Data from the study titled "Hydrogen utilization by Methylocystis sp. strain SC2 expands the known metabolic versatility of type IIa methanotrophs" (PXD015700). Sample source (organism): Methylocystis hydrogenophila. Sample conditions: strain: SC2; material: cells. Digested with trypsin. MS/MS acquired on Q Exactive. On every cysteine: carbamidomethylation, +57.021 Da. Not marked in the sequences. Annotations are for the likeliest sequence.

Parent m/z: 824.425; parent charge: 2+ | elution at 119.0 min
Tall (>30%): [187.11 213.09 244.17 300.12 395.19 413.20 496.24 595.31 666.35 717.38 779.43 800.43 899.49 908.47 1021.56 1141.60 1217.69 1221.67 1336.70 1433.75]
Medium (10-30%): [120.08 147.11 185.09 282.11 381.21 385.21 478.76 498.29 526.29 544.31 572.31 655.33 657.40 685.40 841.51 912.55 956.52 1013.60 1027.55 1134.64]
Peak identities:
147.11: y1 +K
381.21: y3 +YA
496.24: y4 +D
595.31: y5 +V
666.35: y6 +A
779.43: y7 +L
908.47: y8 +E
1021.56: y9 +L
1134.64: y10 +L
1221.67: y11 +S
1336.70: y12 +D
1433.75: y13 +P
717.38: y13²⁺
187.11: a2
185.09: PD-CO internal
213.09: PD internal
282.11: PDS-H2O internal
300.12: PDS internal
413.20: PDSL internal
526.29: PDSLL internal
655.33: PDSLLE internal
Leading candidate: DVPDSLLELAVDYAK [99%]
Modifications: none | Formula: C74H118N16O26 | Intensity explained: 63% | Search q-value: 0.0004 | Measured neutral mass: 1646.835 Da | Residues the ladder does not order: D1-V2, Y13-A14